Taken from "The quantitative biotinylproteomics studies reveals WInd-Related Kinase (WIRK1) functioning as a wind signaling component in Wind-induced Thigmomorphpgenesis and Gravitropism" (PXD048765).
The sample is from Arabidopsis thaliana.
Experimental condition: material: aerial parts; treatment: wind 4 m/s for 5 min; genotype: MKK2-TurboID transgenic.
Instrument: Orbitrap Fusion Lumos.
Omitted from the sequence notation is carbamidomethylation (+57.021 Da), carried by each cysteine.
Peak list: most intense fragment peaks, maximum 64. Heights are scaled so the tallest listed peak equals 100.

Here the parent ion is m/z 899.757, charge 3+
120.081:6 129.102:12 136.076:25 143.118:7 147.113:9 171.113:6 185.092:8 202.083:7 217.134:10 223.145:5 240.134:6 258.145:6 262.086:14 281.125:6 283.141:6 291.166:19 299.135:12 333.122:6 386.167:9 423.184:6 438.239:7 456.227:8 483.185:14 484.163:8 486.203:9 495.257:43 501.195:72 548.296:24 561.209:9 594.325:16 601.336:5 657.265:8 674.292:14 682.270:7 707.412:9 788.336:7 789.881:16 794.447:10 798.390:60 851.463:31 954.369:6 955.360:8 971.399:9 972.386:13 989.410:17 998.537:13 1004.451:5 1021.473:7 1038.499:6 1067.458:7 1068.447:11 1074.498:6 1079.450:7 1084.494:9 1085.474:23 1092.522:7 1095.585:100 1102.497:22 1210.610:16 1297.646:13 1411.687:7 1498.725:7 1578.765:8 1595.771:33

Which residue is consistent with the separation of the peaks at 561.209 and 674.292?
A difference of 113.083 is observed; it matches leucine or isoleucine (L/I), residue mass 113.084.

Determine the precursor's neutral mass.
Result 2696.249 Da; calc: (m/z − 1.00728) × 3.

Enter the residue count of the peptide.
28 residues in total.

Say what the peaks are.
m/z 147.113: y1
m/z 291.166: y3
m/z 438.239: y4
m/z 495.257: y5
m/z 594.325: y6
m/z 707.412: y7
m/z 794.447: y8
m/z 851.463: y9
m/z 998.537: y10
m/z 1095.585: y11
m/z 548.296: y11^2
m/z 1210.610: y12
m/z 1297.646: y13
m/z 1411.687: y14
m/z 1498.725: y15
m/z 1595.771: y16
m/z 798.390: y16^2
m/z 262.086: b2
m/z 333.122: b3
m/z 561.209: b6
m/z 674.292: b7
m/z 788.336: b8
m/z 989.410: b11
m/z 1102.497: b12
m/z 129.102: y1-H2O
m/z 789.881: y16-NH3^2
m/z 657.265: b7-NH3
m/z 971.399: b11-H2O
m/z 972.386: b11-NH3
m/z 1038.499: b12-CH4SO
m/z 1084.494: b12-H2O
m/z 1085.474: b12-NH3
m/z 1074.498: a12
m/z 143.118: internal GL-CO
m/z 171.113: internal GL
m/z 185.092: internal PS
m/z 202.083: internal SN
m/z 240.134: internal SGL-H2O
m/z 258.145: internal SGL
m/z 281.125: internal PSN-H2O
m/z 299.135: internal PSN
m/z 386.167: internal PSNS
m/z 501.195: internal PSNSD
m/z 601.336: internal PFGSLV
m/z 120.081: immonium F

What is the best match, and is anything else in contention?
NM[+15.9949]AGGNLNGSGLPSNSDPFGSLVGFGSK
Estimated confidence: 0.99

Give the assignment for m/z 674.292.
The peak at m/z 674.292 is b7: the first 7 residues (NMAGGNL), charge 1+.

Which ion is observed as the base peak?
That peak, m/z 1095.585, is y11: the last 11 residues (PFGSLVGFGSK), charge 1+.

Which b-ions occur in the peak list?
b2, b3, b6, b7, b8, b11 and b12.